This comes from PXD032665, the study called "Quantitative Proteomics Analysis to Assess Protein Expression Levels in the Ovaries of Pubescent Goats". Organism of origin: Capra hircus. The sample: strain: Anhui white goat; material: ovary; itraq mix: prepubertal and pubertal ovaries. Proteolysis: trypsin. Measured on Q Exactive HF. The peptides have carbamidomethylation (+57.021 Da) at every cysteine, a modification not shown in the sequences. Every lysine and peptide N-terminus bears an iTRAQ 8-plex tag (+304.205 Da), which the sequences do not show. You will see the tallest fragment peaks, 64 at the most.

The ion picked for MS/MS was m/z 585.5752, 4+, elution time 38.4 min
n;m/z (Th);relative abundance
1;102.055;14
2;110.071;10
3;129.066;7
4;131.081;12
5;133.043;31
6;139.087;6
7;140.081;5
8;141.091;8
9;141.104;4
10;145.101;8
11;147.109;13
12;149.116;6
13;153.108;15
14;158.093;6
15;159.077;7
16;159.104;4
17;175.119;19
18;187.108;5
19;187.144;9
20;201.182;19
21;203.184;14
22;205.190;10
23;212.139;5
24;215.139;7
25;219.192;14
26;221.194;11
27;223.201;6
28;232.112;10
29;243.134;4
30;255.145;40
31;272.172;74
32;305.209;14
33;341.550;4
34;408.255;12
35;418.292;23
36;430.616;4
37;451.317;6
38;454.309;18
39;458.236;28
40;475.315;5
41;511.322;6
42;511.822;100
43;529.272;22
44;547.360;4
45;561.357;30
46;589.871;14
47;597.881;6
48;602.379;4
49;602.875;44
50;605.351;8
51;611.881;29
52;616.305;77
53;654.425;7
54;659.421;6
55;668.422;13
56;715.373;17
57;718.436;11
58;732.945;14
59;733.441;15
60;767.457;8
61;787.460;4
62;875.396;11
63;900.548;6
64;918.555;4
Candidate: LGKDVTLECVSAGEPR 0.99
Chemical formula: C86[13C]14H171N27[15N]2O32S; Calculated mass: 2338.2776 Da; Explained intensity: 73%; Bonds covered: 14 of 15; Neutral mass: 2338.272 Da; Residues the ladder does not order: G13-E14
What each peak is: {"E immonium": 102.055, "AG internal": 129.066, "SA-28 internal": 131.081, "C(cam) immonium": 133.043, "y1-17": 158.093, "SA internal": 159.077, "y1": 175.119, "VS internal": 187.108, "TL-28 internal": 187.144, "TL internal": 215.139, "LE internal": 243.134, "y2-17": 255.145, "y2": 272.172, "tag ion": 305.209, "b1": 418.292, "b3^2+": 454.309, "y4": 458.236, "b2": 475.315, "b4^2+": 511.822, "y5": 529.272, "b5^2+": 561.357, "b6-18^2+": 602.875, "GKD internal": 605.351, "b6^2+": 611.881, "y6": 616.305, "b7-18^2+": 659.421, "b7^2+": 668.422, "y7": 715.373, "b8^2+": 732.945, "b8^2+ 13C": 733.441, "y8": 875.396}